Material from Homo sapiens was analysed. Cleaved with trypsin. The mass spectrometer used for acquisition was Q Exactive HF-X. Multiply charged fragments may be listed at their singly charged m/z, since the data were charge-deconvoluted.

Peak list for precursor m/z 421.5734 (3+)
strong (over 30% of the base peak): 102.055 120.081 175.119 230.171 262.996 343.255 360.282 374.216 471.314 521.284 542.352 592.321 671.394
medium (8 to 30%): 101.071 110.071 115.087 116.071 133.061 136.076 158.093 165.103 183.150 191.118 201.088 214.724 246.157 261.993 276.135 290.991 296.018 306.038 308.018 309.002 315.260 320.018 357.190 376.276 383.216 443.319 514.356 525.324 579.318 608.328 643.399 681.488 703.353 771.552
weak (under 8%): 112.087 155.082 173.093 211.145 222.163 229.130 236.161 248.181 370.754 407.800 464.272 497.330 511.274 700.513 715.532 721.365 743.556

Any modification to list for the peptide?
Yes, the peptide has a TMT 6/10/11-plex tag on the N-terminus.

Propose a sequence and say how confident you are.
[+229.1629]-LQAEAFQAR
Probability: 99%
Next best: nothing close

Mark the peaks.
101.071	immonium Q
102.055	immonium E
112.087	immonium R-NH3
120.081	immonium F
158.093	y1-NH3
173.093	AE-CO internal
175.119	y1
201.088	AE internal
229.130	y2-NH3
230.171	tag ion
246.157	y2
276.135	FQ internal
315.260	a1
343.255	b1
357.190	y3-NH3
374.216	y3
443.319	a2
471.314	b2
514.356	a3
521.284	y4
525.324	b3-NH3
542.352	b3
592.321	y5
643.399	a4
671.394	b4
703.353	y6-H2O
721.365	y6

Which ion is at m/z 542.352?
The peak at m/z 542.352 is b3: the first 3 residues (LQA), charge 1+.

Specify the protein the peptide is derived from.
Apolipoprotein E (APOE, P02649), residues 270 to 278.

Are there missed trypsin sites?
Count: 0.